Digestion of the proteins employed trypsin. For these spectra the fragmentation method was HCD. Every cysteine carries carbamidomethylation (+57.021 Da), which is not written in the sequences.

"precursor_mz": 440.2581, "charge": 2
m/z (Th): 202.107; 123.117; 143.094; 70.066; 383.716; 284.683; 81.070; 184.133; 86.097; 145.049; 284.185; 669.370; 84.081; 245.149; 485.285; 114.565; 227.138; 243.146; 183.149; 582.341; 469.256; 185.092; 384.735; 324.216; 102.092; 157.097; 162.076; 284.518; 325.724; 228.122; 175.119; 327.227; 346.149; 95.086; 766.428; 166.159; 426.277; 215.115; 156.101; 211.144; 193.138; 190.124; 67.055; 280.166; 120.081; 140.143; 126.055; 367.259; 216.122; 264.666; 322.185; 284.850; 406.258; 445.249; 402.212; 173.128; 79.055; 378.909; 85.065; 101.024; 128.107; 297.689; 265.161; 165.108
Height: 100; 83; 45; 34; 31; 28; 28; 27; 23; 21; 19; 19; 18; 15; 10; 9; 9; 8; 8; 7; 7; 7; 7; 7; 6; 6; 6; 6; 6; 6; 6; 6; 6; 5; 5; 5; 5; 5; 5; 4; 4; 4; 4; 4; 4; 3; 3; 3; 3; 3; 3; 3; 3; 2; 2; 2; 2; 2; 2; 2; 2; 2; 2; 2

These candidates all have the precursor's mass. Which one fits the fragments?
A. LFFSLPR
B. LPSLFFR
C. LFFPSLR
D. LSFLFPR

LPSLFFR, labeled B. Matches among the b and y ions: 3 for A, 8 for B, 3 for C and 3 for D.

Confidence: 99%
Fragment matches: imm(P) at 70.066 | y6(2+) at 383.716 | imm(L/I) at 86.097 | y5 at 669.370 | a2 at 183.149 | y4 at 582.341 | y3 at 469.256 | y1 at 175.119 | y6 at 766.428 | b2 at 211.144 | b3-18 at 280.166 | imm(F) at 120.081 | y2 at 322.185